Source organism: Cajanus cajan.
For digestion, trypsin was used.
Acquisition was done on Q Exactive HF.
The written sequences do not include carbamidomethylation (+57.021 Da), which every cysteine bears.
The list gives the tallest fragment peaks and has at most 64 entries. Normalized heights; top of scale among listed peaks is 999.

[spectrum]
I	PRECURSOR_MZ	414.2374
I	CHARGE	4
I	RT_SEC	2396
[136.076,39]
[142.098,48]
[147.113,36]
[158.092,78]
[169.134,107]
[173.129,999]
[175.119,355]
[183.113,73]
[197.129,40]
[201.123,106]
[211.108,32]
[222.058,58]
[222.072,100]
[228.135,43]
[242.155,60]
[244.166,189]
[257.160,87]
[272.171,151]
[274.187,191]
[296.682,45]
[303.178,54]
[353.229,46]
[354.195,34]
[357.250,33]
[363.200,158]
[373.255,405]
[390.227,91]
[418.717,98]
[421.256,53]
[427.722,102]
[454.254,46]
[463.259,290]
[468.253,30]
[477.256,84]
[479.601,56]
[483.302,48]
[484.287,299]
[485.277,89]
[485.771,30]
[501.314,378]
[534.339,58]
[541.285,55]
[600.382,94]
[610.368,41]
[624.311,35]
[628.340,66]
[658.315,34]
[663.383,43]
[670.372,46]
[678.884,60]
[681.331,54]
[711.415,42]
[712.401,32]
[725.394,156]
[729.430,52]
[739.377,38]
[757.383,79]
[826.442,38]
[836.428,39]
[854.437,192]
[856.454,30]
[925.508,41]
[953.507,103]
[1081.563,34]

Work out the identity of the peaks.
158.092: y1-NH3; 169.134: int. PV-CO; 173.129: a2; 175.119: y1; 183.113: b2-H2O; 197.129: int. PV; 201.123: b2; 228.135: int. VQ; 257.160: y2-NH3; 274.187: y2; 353.229: int. PVR; 373.255: y3; 454.254: b8-H2O++; 463.259: b8++; 483.302: y4-H2O; 484.287: y4-NH3; 485.277: y12+++; 501.314: y4; 600.382: y5; 610.368: int. PVRKE; 670.372: y11-NH3++; 678.884: y11++; 711.415: y6-H2O; 712.401: y6-NH3; 725.394: int. PVRKED; 729.430: y6; 826.442: y7-H2O; 925.508: b8

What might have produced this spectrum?
SIPVRKEDEVQVVR
How sure: near certain, 99%

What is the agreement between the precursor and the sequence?
The calculated value is m/z 414.2375, and the resulting error is -0.3 ppm.

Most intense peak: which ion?
What appears at m/z 173.129 is a2, namely the first 2 residues (SI), charge 1+, minus CO.